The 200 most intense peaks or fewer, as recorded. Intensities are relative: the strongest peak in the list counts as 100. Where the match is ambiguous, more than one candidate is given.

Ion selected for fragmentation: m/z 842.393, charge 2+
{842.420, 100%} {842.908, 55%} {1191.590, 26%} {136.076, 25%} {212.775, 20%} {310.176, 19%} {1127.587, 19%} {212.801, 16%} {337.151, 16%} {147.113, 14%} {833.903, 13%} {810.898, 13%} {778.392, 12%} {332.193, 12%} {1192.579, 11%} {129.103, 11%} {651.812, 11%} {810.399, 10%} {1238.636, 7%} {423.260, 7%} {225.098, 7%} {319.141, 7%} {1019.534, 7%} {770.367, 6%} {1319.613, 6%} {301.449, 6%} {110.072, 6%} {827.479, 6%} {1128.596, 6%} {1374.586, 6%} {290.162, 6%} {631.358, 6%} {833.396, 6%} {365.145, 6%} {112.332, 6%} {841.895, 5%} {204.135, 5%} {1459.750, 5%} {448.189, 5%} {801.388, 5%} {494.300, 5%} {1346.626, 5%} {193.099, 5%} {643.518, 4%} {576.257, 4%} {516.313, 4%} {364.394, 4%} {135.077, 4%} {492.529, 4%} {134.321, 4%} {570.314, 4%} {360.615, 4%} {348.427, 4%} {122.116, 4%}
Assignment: GSGYQGDQIM[+15.9949]HALYK
ID confidence: 99%
Mods: oxidation on M10
Elemental formula: C73H110N20O24S
Theoretical neutral mass: 1682.7723 Da
Matched intensity: 40%
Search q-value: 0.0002
Source protein: Acta1 protein (dpp4, B5DDZ4)
Location: 563-577
Residues whose order the peaks leave open: G1-S2, G3-Y4, G6-D7, Q8-I9
Assigned peaks:
147.113  y1
310.176  y2
423.260  y3
494.300  y4
631.358  y5
778.392  y6
1019.534  y8
1191.590  y10
770.367  y13++
365.145  b4
129.103  y1-H2O
827.479  y7-CH4SO
1127.587  y10-CH4SO
651.812  y11-NH3++
337.151  a4
810.399  parent-CH4SO++
833.396  parent-H2O++
110.072  Imm-H
136.076  Imm-Y
810.898  parent-CH4SO++ isotope
1128.596  y10-CH4SO isotope

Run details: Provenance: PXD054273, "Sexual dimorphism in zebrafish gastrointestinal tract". The sample was prepared from Danio rerio. The sample: material: gastrointestinal tract. Proteolysis: trypsin. The fragmentation method was HCD, and the measurements were made on Q Exactive HF.